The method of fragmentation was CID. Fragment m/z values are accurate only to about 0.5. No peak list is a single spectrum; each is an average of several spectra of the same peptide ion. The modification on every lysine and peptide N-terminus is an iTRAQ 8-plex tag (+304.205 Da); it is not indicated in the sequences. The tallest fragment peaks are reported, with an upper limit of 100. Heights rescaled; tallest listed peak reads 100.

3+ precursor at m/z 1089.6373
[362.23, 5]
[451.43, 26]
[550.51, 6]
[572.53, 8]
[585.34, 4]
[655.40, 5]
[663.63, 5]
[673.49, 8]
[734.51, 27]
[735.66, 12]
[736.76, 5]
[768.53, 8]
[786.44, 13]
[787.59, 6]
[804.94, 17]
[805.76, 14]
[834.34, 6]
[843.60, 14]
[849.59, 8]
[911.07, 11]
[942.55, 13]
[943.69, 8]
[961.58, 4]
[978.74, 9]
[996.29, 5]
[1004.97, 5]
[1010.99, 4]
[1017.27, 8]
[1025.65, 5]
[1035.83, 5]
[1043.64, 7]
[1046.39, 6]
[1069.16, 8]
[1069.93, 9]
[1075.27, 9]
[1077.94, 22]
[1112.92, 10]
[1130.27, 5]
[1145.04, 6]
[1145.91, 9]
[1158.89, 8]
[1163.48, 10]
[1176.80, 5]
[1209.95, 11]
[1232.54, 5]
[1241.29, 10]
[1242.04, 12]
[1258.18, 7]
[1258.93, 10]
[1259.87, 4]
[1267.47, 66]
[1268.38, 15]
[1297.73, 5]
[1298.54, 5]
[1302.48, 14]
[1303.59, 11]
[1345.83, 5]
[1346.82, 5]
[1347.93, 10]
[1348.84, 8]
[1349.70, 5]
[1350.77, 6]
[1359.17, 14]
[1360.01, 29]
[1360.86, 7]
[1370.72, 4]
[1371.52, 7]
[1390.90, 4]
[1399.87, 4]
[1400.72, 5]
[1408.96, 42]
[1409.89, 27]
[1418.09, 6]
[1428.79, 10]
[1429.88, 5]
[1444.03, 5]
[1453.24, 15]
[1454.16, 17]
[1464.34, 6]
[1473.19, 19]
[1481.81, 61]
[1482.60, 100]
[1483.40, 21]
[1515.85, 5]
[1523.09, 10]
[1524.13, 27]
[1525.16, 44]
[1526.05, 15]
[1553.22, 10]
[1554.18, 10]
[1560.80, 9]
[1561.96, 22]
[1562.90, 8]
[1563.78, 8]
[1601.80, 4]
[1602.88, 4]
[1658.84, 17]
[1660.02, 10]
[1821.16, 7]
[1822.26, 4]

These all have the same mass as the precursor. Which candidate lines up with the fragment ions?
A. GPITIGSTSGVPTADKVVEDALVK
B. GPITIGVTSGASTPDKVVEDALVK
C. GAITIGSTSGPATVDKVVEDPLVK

B = GPITIGVTSGASTPDKVVEDALVK. Count of matched b and y ions: 29 for A, 38 for B and 12 for C.

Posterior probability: 99%
Identified fragments: b1 (362.23); y1 (451.43); y2 (550.51); b3 (572.53); b4-H2O (655.40); y3 (663.63); y4 (734.51); y4+i (735.66); b5-H2O (768.53); b5 (786.44); b5+i (787.59); b6 (843.60); y5 (849.59); y11(2+) (911.07); b7 (942.55); b7+i (943.69); y6 (978.74); b8-H2O (1025.65); b8 (1043.64); b16(2+) (1046.39); y15(2+) (1069.16); y16(2+) (1112.92); y17(2+) (1163.48); y8 (1176.80); b19(2+) (1209.95); y19(2+) (1241.29); b20(2+) (1267.47); y20(2+) (1297.73); b12 (1345.83); b22(2+) (1359.17); b23(2+) (1408.96); b13-H2O (1428.79); b13-H2O+i (1429.88); y23(2+) (1453.24); b15 (1658.84); b15+i (1660.02); y11 (1821.16); y11+i (1822.26)